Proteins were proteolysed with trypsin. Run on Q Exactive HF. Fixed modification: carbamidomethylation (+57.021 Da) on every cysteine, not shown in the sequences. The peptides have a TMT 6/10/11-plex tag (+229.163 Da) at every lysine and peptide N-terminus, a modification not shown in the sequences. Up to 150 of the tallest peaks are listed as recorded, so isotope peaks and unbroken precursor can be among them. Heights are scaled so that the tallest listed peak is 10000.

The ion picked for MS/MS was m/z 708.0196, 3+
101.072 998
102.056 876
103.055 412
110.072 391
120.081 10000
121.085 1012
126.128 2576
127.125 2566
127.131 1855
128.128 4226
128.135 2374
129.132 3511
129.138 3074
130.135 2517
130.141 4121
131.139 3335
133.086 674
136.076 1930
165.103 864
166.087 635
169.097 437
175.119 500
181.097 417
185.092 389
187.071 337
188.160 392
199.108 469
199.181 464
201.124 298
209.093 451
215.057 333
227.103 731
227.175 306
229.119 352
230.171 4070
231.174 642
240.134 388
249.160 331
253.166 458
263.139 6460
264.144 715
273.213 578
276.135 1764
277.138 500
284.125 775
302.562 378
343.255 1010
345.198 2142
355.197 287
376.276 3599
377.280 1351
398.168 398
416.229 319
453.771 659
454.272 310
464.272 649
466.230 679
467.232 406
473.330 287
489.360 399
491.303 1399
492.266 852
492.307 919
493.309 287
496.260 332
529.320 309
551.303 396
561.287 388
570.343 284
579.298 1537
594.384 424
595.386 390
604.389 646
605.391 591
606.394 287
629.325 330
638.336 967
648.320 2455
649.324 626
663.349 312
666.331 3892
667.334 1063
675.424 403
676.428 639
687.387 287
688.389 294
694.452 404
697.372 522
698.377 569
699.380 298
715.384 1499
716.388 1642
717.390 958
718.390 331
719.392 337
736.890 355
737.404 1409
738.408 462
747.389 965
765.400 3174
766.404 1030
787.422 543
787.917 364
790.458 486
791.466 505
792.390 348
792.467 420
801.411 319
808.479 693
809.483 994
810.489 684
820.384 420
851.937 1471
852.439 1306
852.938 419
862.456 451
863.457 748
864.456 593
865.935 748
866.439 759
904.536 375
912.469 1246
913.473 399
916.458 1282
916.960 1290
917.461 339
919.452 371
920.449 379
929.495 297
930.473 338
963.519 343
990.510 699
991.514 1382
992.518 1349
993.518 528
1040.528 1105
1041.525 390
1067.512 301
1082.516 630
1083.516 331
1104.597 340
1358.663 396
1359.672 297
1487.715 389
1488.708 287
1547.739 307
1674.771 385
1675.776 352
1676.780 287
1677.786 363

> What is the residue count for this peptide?
15 residues.

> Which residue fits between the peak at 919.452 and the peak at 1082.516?
The residue mass of tyrosine (Y) is 163.063, which matches the gap of 163.064.

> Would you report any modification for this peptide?
Modifications to report: none.

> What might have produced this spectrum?
#1 DFSSVFQYLREEEPF [0.99]

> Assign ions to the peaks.
101.072 imm. Q, 102.056 imm. E, 120.081 imm. F, 121.085 imm. F isotope, 126.128 reporter ion, 127.125 reporter ion, 127.131 reporter ion, 128.128 reporter ion, 128.135 reporter ion, 129.132 reporter ion, 129.138 reporter ion, 130.135 reporter ion, 130.141 reporter ion, 131.139 reporter ion, 136.076 imm. Y, 166.087 y1, 199.108 EP-CO internal, 209.093 EP-H2O internal, 227.103 EP internal, 230.171 tag ion, 231.174 tag ion isotope, 263.139 y2, 264.144 y2 isotope, 276.135 FQ internal, 277.138 FQ internal isotope, 345.198 b1, 464.272 a2, 492.266 b2, 551.303 a3, 561.287 b3-H2O, 579.298 b3, 638.336 a4, 648.320 b4-H2O, 649.324 b4-H2O isotope, 666.331 b4, 667.334 b4 isotope, 736.890 b10(2+), 737.404 a5, 738.408 a5 isotope, 747.389 b5-H2O, 765.400 b5, 766.404 b5 isotope, 801.411 b11(2+), 865.935 b12(2+), 866.439 b12(2+) isotope, 912.469 b6, 913.473 b6 isotope, 919.452 y7, 920.449 y7 isotope, 1040.528 b7, 1041.525 b7 isotope, 1082.516 y8, 1083.516 y8 isotope